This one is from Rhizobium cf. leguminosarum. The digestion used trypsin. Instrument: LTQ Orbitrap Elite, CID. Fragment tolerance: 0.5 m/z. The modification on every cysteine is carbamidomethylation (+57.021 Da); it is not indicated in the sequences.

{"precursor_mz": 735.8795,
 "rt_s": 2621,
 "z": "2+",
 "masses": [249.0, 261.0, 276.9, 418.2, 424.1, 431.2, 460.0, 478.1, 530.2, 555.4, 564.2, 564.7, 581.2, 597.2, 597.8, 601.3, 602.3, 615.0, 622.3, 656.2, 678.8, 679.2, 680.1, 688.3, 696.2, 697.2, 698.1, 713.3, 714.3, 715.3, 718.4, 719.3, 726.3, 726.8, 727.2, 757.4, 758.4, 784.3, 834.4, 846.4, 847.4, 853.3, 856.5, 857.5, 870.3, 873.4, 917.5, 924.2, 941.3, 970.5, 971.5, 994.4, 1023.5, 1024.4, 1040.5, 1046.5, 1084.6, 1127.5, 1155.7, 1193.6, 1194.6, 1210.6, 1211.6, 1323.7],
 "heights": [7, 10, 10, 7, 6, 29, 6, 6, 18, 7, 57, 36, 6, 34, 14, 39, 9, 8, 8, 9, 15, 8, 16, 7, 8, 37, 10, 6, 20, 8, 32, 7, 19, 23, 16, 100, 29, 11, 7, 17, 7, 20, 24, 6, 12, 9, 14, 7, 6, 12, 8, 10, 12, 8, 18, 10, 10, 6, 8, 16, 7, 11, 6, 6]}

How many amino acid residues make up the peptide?
Peptide length = 16 residues.

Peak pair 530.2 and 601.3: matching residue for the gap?
Observed difference: 71.1. Matching residue: alanine (A). Residue mass: 71.0.

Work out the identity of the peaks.
* 757.4 = y9
* 601.3 = y7
* 697.2 = b7-NH3
* 597.2 = b6-H2O
* 431.2 = y5
* 758.4 = y9 iso1
* 856.5 = y10
* 726.8 = precursor-H2O++
* 853.3 = b9-NH3
* 714.3 = b7
* 530.2 = y6
* 1040.5 = b11
* 1193.6 = b13-NH3
* 970.5 = y11
* 1023.5 = b11-NH3
* 870.3 = b9
* 1210.6 = b13
* 698.1 = b7-NH3 iso1
* 1084.6 = y12
* 261.0 = y3
* 602.3 = y7 iso1
* 971.5 = y11 iso1
* 1024.4 = b11-NH3 iso1
* 715.3 = b7 iso1
* 696.2 = b7-H2O
* 1155.7 = y13
* 924.2 = b10-NH3
* 1194.6 = b13-NH3 iso1
* 857.5 = y10 iso1
* 941.3 = b10
* 1211.6 = b13 iso1

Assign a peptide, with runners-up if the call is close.
#1 GEEANNVGVAVGLGGK (99%)

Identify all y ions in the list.
y3, y5, y6, y7, y9, y10, y11, y12 and y13.

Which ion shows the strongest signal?
That peak, m/z 757.4, is y9: the last 9 residues (GVAVGLGGK), charge 1+.

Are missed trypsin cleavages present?
No missed cleavages.